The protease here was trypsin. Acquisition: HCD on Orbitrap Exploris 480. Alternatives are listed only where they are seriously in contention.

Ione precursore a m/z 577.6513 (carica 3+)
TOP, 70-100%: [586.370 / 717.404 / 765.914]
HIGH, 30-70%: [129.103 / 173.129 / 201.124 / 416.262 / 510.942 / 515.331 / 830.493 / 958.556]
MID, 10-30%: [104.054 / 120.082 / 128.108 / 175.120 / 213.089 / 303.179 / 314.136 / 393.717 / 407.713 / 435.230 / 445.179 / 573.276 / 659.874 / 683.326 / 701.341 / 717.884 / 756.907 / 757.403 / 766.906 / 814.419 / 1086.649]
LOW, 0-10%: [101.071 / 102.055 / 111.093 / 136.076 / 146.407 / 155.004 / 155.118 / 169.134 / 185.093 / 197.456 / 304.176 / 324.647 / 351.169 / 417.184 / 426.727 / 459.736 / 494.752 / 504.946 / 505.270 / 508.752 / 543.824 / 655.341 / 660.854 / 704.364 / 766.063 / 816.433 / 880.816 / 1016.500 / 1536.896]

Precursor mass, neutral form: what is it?
Result 1729.932 Da; calc: (m/z − 1.00728) × 3.

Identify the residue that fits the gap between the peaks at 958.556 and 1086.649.
The residue matching the gap of 128.093 is lysine (K), residue mass 128.095.

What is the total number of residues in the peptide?
Peptide length = 15 residues.

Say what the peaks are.
175.120 y1, 303.179 y2, 416.262 y3, 515.331 y4, 586.370 y5, 717.404 y6, 830.493 y7, 958.556 y8, 1086.649 y9, 543.824 y9²⁺, 659.874 y11²⁺, 765.914 y13²⁺, 510.942 y13³⁺, 816.433 y14²⁺, 201.124 b2, 756.907 y13-H2O²⁺, 757.403 y13-NH3²⁺, 173.129 a2, 185.093 int(PD-CO), 213.089 int(PD), 314.136 int(TPD), 445.179 int(PDTM), 573.276 int(PDTMK), 101.071 imm(Q), 104.054 imm(M)

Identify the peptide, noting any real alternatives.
{"VTPDTMKQLMAVIQR": "99%"}